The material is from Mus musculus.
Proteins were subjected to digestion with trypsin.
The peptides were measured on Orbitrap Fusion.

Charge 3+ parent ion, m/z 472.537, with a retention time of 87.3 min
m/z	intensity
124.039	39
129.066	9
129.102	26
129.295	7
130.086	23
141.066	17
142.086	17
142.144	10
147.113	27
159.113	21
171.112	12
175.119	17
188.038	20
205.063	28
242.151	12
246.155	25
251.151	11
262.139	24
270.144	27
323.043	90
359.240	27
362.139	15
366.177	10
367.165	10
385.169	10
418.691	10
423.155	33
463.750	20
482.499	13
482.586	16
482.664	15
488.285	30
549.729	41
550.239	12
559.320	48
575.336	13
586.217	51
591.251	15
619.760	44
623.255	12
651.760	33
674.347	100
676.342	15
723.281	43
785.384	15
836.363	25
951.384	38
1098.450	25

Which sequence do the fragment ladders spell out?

A neutral mass of 1414.589 Da follows from the precursor at m/z 472.537 with charge 3+.

y ladder, read from the C-terminal end, beginning with water plus a proton (19.018):
y1 147.113: +128.095 = K
y2 262.139: +115.026 = D
y3 423.155: +161.016 = C(+58.01)
y4 586.217: +163.062 = Y
y5 723.281: +137.064 = H
y6 836.363: +113.082 = L/I
y7 951.384: +115.021 = D
y8 1098.450: +147.066 = F
Taking the last y ion from MH+ leaves 317.15 = residues left unassigned

These singly charged ions give only part of the sequence: [317.15 Da]FDLHYC(cm)DK. Leu and Ile weigh the same, so both are written L.

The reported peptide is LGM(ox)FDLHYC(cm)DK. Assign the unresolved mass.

317.15 = LGM(ox) (calculated 317.141)
Calculated mass 1414.590 Da; observed 1414.589 Da.

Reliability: almost certain, 99%
What each peak is: 586.217 (y4), 619.760 (y10-CH4SO²⁺), 723.281 (y5), 549.729 (y8²⁺), 951.384 (y7), 423.155 (y3), 651.760 (y10²⁺), 147.113 (y1), 129.102 (y1-H2O), 1098.450 (y8), 836.363 (y6), 262.139 (y2), 130.086 (y1-NH3), 591.251 (y9-CH4SO²⁺), 362.139 (y5²⁺), 623.255 (y9²⁺), 171.112 (b2), 366.177 (internal DLH), 418.691 (y6²⁺)